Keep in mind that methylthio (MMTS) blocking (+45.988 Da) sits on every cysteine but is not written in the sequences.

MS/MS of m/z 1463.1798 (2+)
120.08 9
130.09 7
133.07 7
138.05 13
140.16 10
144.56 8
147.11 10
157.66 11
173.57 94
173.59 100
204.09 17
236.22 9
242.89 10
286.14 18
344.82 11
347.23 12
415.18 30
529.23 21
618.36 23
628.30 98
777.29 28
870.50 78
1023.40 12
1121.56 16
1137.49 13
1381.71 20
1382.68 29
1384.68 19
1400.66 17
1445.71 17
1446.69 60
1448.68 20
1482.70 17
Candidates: {"[+42.0106]-TAAENVCYTLINVPM[+15.9949]DSEPPSEISLK": "90%"}
PTMs: acetylation on the N-terminus and oxidation on M15
Calculated mass: 2924.3493 Da
Error: -1.5 ppm
Protein: Coatomer subunit beta (Copb1, Q9JIF7)
Residues: 2-27
Organism: Mus musculus
Order not shown by the fragments: T1-A3, Y8-E18, P19-I23, S24-L25
Fragment annotation:
120.08 9 ?
130.09 7 y1-NH3
133.07 7 ?
138.05 13 ?
140.16 10 ?
144.56 8 ?
147.11 10 y1
157.66 11 ?
173.57 94 ?
173.59 100 ?
204.09 17 ?
236.22 9 ?
242.89 10 ?
286.14 18 b3
344.82 11 ?
347.23 12 y3
415.18 30 b4
529.23 21 b5
618.36 23 ?
628.30 98 b6
777.29 28 b7
870.50 78 y8
1023.40 12 b9-H2O
1121.56 16 ?
1137.49 13 ?
1381.71 20 ?
1382.68 29 ?
1384.68 19 ?
1400.66 17 ?
1445.71 17 ?
1446.69 60 ?
1448.68 20 ?
1482.70 17 ?

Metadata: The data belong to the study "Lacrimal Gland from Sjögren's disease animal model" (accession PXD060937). The material is from Mus musculus. Peptides were produced with trypsin as the protease. Measured on Orbitrap Fusion ETD (HCD).